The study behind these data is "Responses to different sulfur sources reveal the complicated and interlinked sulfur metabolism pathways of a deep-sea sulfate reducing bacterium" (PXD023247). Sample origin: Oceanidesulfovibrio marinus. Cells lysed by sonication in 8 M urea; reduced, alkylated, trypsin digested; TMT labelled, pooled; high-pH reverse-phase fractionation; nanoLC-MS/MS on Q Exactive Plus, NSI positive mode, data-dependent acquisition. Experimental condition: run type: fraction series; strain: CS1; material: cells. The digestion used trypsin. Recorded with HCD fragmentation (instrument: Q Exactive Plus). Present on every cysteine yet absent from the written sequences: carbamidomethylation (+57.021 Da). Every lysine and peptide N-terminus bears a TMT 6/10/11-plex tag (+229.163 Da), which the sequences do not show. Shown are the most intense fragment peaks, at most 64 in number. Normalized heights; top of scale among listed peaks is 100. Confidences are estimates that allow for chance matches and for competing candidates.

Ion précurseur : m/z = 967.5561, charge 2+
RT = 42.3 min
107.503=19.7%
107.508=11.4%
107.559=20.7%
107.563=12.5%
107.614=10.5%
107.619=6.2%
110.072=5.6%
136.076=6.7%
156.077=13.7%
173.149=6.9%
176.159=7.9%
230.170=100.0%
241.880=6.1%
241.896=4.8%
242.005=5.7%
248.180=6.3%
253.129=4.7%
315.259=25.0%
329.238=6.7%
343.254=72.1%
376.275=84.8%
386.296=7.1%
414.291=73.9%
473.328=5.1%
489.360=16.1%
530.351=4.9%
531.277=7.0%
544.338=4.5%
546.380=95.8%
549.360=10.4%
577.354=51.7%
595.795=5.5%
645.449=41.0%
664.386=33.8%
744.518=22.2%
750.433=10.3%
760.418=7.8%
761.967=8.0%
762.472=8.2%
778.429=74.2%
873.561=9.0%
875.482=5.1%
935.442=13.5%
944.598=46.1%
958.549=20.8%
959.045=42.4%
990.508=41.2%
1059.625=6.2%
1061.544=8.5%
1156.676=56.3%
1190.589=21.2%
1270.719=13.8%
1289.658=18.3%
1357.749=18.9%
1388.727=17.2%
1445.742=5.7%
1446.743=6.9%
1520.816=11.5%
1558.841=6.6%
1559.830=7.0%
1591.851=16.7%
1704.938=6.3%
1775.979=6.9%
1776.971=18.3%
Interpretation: LAYSNPDAEVVGLK [99%]
Mods: only the fixed ones | Elemental formula: C82[13C]8H146N18[15N]2O26 | Theoretical neutral mass: 1933.0926 Da | Precursor error: +2.6 ppm | Explained intensity: 82% | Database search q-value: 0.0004 | Cleavage: one end was not made by the enzyme
Peak assignments: 376.275: y1 +K, 489.360: y2 +L, 546.380: y3 +G, 645.449: y4 +V, 744.518: y5 +V, 873.561: y6 +E, 944.598: y7 +A, 1059.625: y8 +D, 1156.676: y9 +P, 1270.719: y10 +N, 1357.749: y11 +S, 1520.816: y12 +Y, 1591.851: y13 +A, 343.254: b1 +L, 414.291: b2 +A, 577.354: b3 +Y, 664.386: b4 +S, 778.429: b5 +N, 875.482: b6 +P, 990.508: b7 +D, 1061.544: b8 +A, 1190.589: b9 +E, 1289.658: b10 +V, 1388.727: b11 +V, 1445.742: b12 +G, 1558.841: b13 +L, 760.418: b5-H2O, 315.259: a1, 386.296: a2, 549.360: a3, 750.433: a5, 958.549: parent-H2O(2+), 959.045: parent-NH3(2+), 136.076: immonium Y, 230.170: whole tag, 1446.743: b12+i